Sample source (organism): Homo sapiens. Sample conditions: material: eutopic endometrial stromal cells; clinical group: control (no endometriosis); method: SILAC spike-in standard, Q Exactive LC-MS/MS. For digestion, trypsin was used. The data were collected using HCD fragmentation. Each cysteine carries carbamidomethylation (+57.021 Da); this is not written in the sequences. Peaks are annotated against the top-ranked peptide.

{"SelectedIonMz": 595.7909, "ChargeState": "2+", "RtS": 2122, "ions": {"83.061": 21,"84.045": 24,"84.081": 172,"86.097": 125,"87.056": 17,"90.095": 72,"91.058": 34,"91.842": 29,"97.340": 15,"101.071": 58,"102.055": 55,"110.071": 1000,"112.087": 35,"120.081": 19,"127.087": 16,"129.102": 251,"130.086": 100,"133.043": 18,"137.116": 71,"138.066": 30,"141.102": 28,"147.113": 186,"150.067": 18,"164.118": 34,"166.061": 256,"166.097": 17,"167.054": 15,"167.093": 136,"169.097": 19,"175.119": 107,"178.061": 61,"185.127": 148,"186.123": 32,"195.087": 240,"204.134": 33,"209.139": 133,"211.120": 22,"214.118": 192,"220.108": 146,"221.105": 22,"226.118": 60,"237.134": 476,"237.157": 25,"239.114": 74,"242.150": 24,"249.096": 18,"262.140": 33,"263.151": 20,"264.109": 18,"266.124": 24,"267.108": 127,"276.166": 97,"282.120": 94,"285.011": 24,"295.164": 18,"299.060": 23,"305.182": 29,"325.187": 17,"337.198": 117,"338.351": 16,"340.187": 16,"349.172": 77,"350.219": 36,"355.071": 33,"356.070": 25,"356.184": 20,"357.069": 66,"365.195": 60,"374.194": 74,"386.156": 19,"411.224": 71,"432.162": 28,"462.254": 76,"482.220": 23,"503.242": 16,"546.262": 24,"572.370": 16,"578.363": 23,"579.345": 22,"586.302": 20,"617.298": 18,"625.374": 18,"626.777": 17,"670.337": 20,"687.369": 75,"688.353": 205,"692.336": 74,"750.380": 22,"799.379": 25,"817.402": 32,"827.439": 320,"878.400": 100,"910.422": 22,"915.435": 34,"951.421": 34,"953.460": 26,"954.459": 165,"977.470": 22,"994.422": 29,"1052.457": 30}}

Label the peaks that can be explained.
147.113 -> y_1+, 262.140 -> y_2+, 349.172 -> y_3+, 462.254 -> y_4+, 688.353 -> y_6+, 817.402 -> y_7+, 954.459 -> y_8+, 546.262 -> y_9++, 237.134 -> b_2+, 374.194 -> b_3+, 503.242 -> b_4+, 129.102 -> y_1-H2O+, 130.086 -> y_1-NH3+, 670.337 -> y_6-H2O+, 799.379 -> y_7-H2O+, 356.184 -> b_3-H2O+, 209.139 -> a_2+, 340.187 -> int(PQ[+0.9840]L), 84.045 -> immonium E-H2O, 84.081 -> immonium K-NH3, 86.097 -> immonium L/I, 102.055 -> immonium E, 110.071 -> immonium H

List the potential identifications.
#1 VHHEPQ[+0.9840]LSDK (prob. 0.99)

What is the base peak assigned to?
The ion immonium H accounts for m/z 110.071: the immonium ion of histidine.

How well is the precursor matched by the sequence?
theoretical_mz=595.7937; error=-4.6 ppm.

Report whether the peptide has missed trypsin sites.
Missed sites: 0.

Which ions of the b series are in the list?
b2, b3 and b4.